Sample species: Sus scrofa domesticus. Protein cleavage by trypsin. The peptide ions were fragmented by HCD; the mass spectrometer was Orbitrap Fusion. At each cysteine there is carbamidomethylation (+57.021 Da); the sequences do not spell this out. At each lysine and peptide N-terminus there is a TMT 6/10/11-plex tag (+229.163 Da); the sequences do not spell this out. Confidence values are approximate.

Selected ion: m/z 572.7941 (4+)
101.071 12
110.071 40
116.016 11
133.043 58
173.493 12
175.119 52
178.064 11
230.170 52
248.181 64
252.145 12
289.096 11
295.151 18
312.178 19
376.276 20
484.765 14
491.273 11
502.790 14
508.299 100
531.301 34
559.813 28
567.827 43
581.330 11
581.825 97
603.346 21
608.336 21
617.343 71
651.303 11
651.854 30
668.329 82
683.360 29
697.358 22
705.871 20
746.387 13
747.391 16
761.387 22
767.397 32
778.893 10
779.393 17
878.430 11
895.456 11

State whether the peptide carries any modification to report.
Negative.

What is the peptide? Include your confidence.
VREVFGSGTACQVCPVHR (99%)

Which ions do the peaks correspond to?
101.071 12 imm(Q)
110.071 40 imm(H)
116.016 11 ?
133.043 58 imm(C(cam))
173.493 12 ?
175.119 52 y(1)
178.064 11 ?
230.170 52 cleaved tag
248.181 64 ?
252.145 12 ?
289.096 11 internal-CQ
295.151 18 y(2)-NH3
312.178 19 y(2)
376.276 20 ?
484.765 14 ?
491.273 11 y(4)-NH3
502.790 14 b(7)++
508.299 100 y(4)
531.301 34 b(8)++
559.813 28 ?
567.827 43 ?
581.330 11 ?
581.825 97 b(9)++
603.346 21 ?
608.336 21 b(10)-H2O++
617.343 71 b(10)++
651.303 11 y(5)-NH3
651.854 30 ?
668.329 82 y(5)
683.360 29 ?
697.358 22 b(11)++
705.871 20 ?
746.387 13 ?
747.391 16 ?
761.387 22 b(12)++
767.397 32 y(6)
778.893 10 ?
779.393 17 ?
878.430 11 y(7)-NH3
895.456 11 y(7)

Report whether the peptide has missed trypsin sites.
Missed after R2; count 1.